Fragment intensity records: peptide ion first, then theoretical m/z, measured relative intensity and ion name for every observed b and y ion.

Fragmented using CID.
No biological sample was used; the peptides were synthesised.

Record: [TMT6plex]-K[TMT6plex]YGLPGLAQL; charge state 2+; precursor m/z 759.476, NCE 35
331.198/1 y(3)
509.328/3 b(5)^2
537.839/22 b(6)^2
587.428/8 b(1)
594.381/54 b(7)^2
598.356/46 y(6)
629.900/66 b(8)^2
693.929/100 b(9)^2
711.440/2 y(7)
807.513/11 b(3)
920.597/82 b(4)
931.525/2 y(9)
1074.671/4 b(6)
1187.755/11 b(7)
1258.792/17 b(8)

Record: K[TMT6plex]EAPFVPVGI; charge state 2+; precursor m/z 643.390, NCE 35
385.245/65 y(4)
451.271/7 b(6)^2
484.313/3 y(5)
487.308/2 b(2)
499.797/5 b(7)^2
549.331/23 b(8)^2
558.345/5 b(3)
577.842/18 b(9)^2
728.434/4 y(7)
799.471/1 y(8)
802.466/4 b(5)
901.534/100 b(6)

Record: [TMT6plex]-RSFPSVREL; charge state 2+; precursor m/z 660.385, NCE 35
386.271/7 b(1)
402.732/2 b(5)^2
417.246/1 y(3)
452.266/3 b(6)^2
473.303/3 b(2)
516.314/8 y(4)
530.317/24 b(7)^2
594.838/77 b(8)^2
603.346/100 y(5)
620.372/5 b(3)
700.399/6 y(6)
804.457/3 b(5)
847.467/7 y(7)
903.525/4 b(6)
934.499/21 y(8)

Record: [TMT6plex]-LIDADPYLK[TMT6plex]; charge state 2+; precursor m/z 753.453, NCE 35
343.254/24 b(1)
376.276/33 y(1)
456.338/17 b(2)
489.360/27 y(2)
571.365/100 b(3)
642.402/19 b(4)
652.423/7 y(3)
749.476/56 y(4)
757.429/13 b(5)
854.482/1 b(6)
864.503/7 y(5)
935.540/38 y(6)
1017.545/4 b(7)
1050.567/13 y(7)
1130.630/7 b(8)
1163.651/11 y(8)

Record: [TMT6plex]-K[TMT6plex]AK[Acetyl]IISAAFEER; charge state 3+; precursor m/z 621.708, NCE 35
175.119/2 y(1)
433.204/3 y(3)
471.331/5 b(4)^2
527.873/31 b(5)^2
571.389/24 b(6)^2
580.273/8 y(4)
587.428/5 b(1)
606.908/10 b(7)^2
642.426/60 b(8)^2
651.310/14 y(5)
658.465/3 b(2)
715.960/20 b(9)^2
722.347/16 y(6)
780.482/100 b(10)^2
809.379/44 y(7)
828.571/7 b(3)
845.003/20 b(11)^2
922.463/36 y(8)
941.655/8 b(4)
1035.547/16 y(9)
1054.739/5 b(5)
1141.771/1 b(6)
1205.652/4 y(10)
1212.808/1 b(7)
1276.690/6 y(11)
1283.845/2 b(8)

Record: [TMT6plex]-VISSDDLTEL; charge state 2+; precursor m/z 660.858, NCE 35
261.145/17 y(2)
362.192/17 y(3)
442.323/25 b(2)
529.355/8 b(3)
590.303/17 y(5)
616.387/8 b(4)
731.414/17 b(5)
846.441/25 b(6)
879.394/8 y(8)
959.525/100 b(7)
1060.572/92 b(8)
1189.615/8 b(9)

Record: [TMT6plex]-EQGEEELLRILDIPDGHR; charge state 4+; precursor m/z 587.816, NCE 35
175.119/2 y(1)
291.143/36 y(5)^2
347.685/37 y(6)^2
369.199/32 y(3)
473.281/1 y(12)^3
484.226/14 y(4)
487.271/2 b(2)
516.295/1 y(13)^3
544.293/3 b(3)
559.309/5 y(14)^3
596.333/2 y(10)^2
652.875/9 y(11)^2
657.349/8 b(9)^2
673.335/5 b(4)
694.363/2 y(6)
709.417/7 y(12)^2
713.891/10 b(10)^2
725.381/2 b(17)^3
770.433/5 b(11)^2
773.939/6 y(13)^2
802.378/3 b(5)
809.390/3 y(7)
827.946/100 b(12)^2
838.460/5 y(14)^2
884.488/85 b(13)^2
931.421/3 b(6)
990.528/1 b(15)^2

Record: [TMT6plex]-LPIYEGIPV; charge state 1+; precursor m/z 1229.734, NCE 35
343.254/3 b(1)
385.245/1 y(4)
440.307/3 b(2)
514.287/2 y(5)
553.391/19 b(3)
677.350/5 y(6)
716.454/33 b(4)
845.497/100 b(5)
887.487/57 y(8)
902.518/49 b(6)
1015.603/2 b(7)

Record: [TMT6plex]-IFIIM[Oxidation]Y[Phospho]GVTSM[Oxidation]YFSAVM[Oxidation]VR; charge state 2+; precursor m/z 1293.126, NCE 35
421.223/13 y(3)
490.323/36 b(2)
520.291/14 y(4)
591.328/16 y(5)
603.407/64 b(3)
662.307/5 y(11)^2
678.360/26 y(6)
716.491/62 b(4)
825.429/23 y(7)
861.867/3 y(14)^2
863.526/18 b(5)
935.385/3 y(15)^2
988.492/27 y(8)
991.927/10 y(16)^2
1048.469/6 y(17)^2
1106.556/32 b(6)
1122.003/9 y(18)^2
1135.527/19 y(9)
1163.577/20 b(7)
1222.559/75 y(10)
1262.646/100 b(8)
1323.607/35 y(11)
1363.693/12 b(9)
1422.676/11 y(12)
1450.725/4 b(10)
1479.697/25 y(13)
1597.761/5 b(11)
1722.727/14 y(14)
1760.824/17 b(12)
1869.762/18 y(15)
1907.893/12 b(13)
1982.846/22 y(16)

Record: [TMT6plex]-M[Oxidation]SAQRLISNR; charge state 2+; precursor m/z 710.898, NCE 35
376.194/33 y(3)
479.283/33 y(8)^2
489.278/33 y(4)
522.799/50 y(9)^2
535.275/17 b(3)
566.821/17 b(8)^2
602.362/83 y(5)
623.842/83 b(9)^2
663.333/67 b(4)
819.434/33 b(5)
932.518/17 b(6)
1044.591/33 y(9)
1045.603/33 b(7)
1246.677/100 b(9)